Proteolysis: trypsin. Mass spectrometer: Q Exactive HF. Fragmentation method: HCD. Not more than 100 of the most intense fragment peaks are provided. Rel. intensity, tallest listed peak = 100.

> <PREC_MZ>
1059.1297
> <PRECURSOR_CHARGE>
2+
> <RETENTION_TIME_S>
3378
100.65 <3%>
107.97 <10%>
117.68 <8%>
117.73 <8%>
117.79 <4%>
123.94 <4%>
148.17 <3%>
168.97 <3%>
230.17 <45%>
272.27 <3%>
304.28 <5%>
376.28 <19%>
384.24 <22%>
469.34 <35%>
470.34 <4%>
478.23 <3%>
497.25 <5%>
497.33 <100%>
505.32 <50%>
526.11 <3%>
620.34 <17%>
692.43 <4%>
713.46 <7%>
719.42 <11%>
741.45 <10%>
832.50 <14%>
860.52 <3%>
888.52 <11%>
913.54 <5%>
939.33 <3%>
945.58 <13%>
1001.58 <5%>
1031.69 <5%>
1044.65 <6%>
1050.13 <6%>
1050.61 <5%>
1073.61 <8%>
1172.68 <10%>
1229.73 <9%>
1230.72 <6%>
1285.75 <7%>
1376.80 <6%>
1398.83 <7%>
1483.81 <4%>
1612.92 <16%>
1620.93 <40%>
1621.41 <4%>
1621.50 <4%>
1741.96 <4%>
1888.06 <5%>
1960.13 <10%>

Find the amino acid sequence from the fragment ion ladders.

The neutral mass is 2116.245 Da for the 2+ precursor at m/z 1059.1297.

y series, read from the C-terminus, starting from water plus a proton (19.018):
y1 376.28: +357.26 = K(+229.16)
y2 505.32: +129.04 = E
y3 620.34: +115.02 = D
y4 719.42: +99.08 = V
y5 832.50: +113.08 = L/I
y6 945.58: +113.08 = L/I
y7 1044.65: +99.07 = V
y9 1229.73: +185.08 = a gap that may be A + N, or G + Q (this step gives no order)
y10 1376.80: +147.07 = F
y12 1620.93: +244.13 = a gap that may be F + P, or L/I + M (this step gives no order)
Interval from the last y ion to the full peptide (MH+): 496.32 = a stretch of undetermined residues

Stepping through the b ions from the N-terminus, beginning from a proton (1.007):
b2 384.24: +383.23 = a gap that may be G + P, after taking off the terminal +229.16 (this step gives no order)
b3 497.33: +113.09 = L/I
b5 741.45: +244.12 = a gap that may be F + P, or L/I + M (this step gives no order)
b6 888.52: +147.07 = F
b8 1073.61: +185.09 = a gap that may be A + N, or G + Q (this step gives no order)
b9 1172.68: +99.07 = V
b10 1285.75: +113.07 = L/I
b11 1398.83: +113.08 = L/I
b13 1612.92: +214.09 = a gap that may be D + V (this step gives no order)
b14 1741.96: +129.04 = E
What is left from the last b ion to MH+ less water: 357.28 = K(+229.16)

That gives (383.23 Da)L(244.12 Da)F(185.09 Da)VLLVDEK(tmt); these steps do not settle the rest. Each L may be isoleucine.

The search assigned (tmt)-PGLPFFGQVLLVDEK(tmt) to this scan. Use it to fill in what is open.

(tmt)-PG weighs 383.237, for the gap of 383.23.
PF weighs 244.121, for the gap of 244.12.
GQ weighs 185.080, for the gap of 185.09.
Whole peptide: calculated 2116.234 Da, measured 2116.245.

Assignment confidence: confident, 99%
Ion assignments: 230.17 is cleaved tag | 376.28 is y1 | 384.24 is b2 | 469.34 is a3 | 497.33 is b3 | 505.32 is y2 | 620.34 is y3 | 713.46 is a5 | 719.42 is y4 | 741.45 is b5 | 832.50 is y5 | 860.52 is a6 | 888.52 is b6 | 945.58 is y6 | 1044.65 is y7 | 1050.13 is p-H2O++ | 1050.61 is p-NH3++ | 1073.61 is b8 | 1172.68 is b9 | 1229.73 is y9 | 1285.75 is b10 | 1376.80 is y10 | 1398.83 is b11 | 1612.92 is b13 | 1620.93 is y12 | 1741.96 is b14